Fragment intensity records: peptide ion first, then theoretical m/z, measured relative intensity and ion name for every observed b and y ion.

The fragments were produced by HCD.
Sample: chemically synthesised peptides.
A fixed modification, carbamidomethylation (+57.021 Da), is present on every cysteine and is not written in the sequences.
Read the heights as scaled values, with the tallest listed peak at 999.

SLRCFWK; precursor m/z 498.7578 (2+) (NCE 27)
850.403  999 b6;
664.324  749 b5;
147.113  669 y1;
333.192  260 y2;
425.705  210 b6++;
517.255  90 b4;
796.392  90 y5;
201.123  70 b2;
357.224  70 b3;
640.291  70 y4;
455.242  50 y6++;
480.261  40 y3;
332.665  30 b5++;
398.700  30 y5++

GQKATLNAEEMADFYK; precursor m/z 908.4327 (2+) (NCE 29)
815.893  999 y14++;
1431.646  949 y12;
385.219  789 b4;
1502.683  709 y13;
1217.514  689 y10;
1330.598  619 y11;
1103.471  450 y9;
147.113  420 y1;
599.351  380 b6;
1032.434  380 y8;
457.245  370 y3;
903.392  330 y7;
186.087  320 b2;
643.309  290 y5;
486.267  280 b5;
310.176  270 y2;
572.271  220 y4;
1630.778  170 y14

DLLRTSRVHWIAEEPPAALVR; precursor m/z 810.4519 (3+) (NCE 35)
175.119  999 y1;
723.451  639 y7;
229.118  220 b2;
626.398  170 y6;
789.431  100 b13++;
539.809  80 b9++;
274.187  70 y2;
421.746  70 b7++;
313.703  60 y6++;
458.309  60 y4;
529.346  60 y5;
632.849  60 b10++;
300.179  50 b5++;
498.303  50 b4;
689.391  50 b11++;
724.910  50 b12++;
362.229  40 y7++;
387.271  30 y3;
342.202  20 b3;
686.383  20 b6;
583.332  10 y11++

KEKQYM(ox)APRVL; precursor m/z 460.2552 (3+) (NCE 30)
484.324  999 y4;
555.361  769 y5;
625.832  400 y10++;
561.310  220 y9++;
702.397  190 y6;
132.102  110 y1;
242.666  110 y4++;
865.460  110 y7;
993.519  90 y8;
258.145  60 b2;
497.263  60 y8++;
278.184  40 y5++;
339.184  40 b5++;
387.271  30 y3;
448.221  30 b7++;
514.298  30 b4;
231.170  20 y2;
351.702  20 y6++;
574.798  20 b9++;
677.362  20 b5

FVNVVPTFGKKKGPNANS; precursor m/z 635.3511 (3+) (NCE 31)
673.365  999 y13++;
829.455  769 y16++;
722.899  480 y14++;
247.144  370 b2;
361.187  250 b3;
1345.722  240 y13;
772.433  150 y15++;
460.255  70 b4;
878.989  70 y17++;
574.315  50 y11++;
624.838  50 y12++;
687.342  50 y7;
559.247  40 y6;
815.437  40 y8;
1000.553  40 y10;
1147.622  30 y11;
502.226  20 y5;
1248.670  20 y12;
943.532  10 y9

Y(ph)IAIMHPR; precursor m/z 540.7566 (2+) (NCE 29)
540.271  999 y4;
724.392  979 y6;
653.355  519 y5;
428.158  460 b3;
357.121  440 b2;
272.172  400 y2;
362.700  300 y6++;
409.231  280 y3;
175.119  200 y1;
327.181  110 y5++;
419.242  100 y7++;
809.342  80 b6;
270.639  40 y4++